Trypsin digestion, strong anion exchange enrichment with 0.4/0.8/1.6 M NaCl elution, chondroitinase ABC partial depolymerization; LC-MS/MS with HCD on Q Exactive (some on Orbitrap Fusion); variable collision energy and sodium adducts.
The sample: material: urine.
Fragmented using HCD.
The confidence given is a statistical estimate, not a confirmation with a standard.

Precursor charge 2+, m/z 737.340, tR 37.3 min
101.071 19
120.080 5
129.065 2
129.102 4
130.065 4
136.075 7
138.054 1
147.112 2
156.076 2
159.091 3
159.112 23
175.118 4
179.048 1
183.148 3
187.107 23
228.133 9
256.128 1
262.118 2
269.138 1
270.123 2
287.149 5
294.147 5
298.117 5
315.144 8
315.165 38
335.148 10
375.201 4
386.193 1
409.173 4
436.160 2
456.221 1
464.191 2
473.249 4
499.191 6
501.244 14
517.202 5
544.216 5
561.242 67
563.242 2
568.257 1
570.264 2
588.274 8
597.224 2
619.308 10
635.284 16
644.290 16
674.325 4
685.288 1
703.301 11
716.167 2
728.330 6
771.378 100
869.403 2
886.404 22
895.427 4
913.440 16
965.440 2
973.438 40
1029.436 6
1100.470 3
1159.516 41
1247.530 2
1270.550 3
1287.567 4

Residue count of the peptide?
12 residues long.

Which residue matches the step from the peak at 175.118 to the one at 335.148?
Difference 160.030, in line with cysteine (C) with carbamidomethylation (residue mass 160.031).

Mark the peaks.
y1 = 175.118 | y2 = 335.148 | y3 = 464.191 | y4 = 561.242 | y5 = 674.325 | y6 = 771.378 | y6^2+ = 386.193 | y7 = 886.404 | y8 = 973.438 | y9 = 1159.516 | y10 = 1287.567 | y10^2+ = 644.290 | b2 = 187.107 | b3 = 315.165 | b4 = 501.244 | b5 = 588.274 | b6 = 703.301 | b8 = 913.440 | y4-17 = 544.216 | y10-17 = 1270.550 | y10-18^2+ = 635.284 | b5-18 = 570.264 | b6-18 = 685.288 | b8-18 = 895.427 | a2 = 159.112 | a4 = 473.249 | parent-18^2+ = 728.330 | internal VQ = 228.133 | internal QW-28 = 287.149 | internal QW = 315.144 | internal QWSD = 517.202 | imm(Q) = 101.071 | imm(W) = 159.091

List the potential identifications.
SVQWSDPLPEC(+57.02)R
ID confidence: very strong

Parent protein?
Complement decay-accelerating factor (CD55, P08174), residues 210 to 221.

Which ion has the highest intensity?
The ion y6 gives the peak at m/z 771.378; it corresponds to the last 6 residues (PLPECR), charge 1+.

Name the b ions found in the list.
b2, b3, b4, b5, b6 and b8.

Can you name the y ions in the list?
y1, y2, y3, y4, y5, y6, y7, y8, y9 and y10.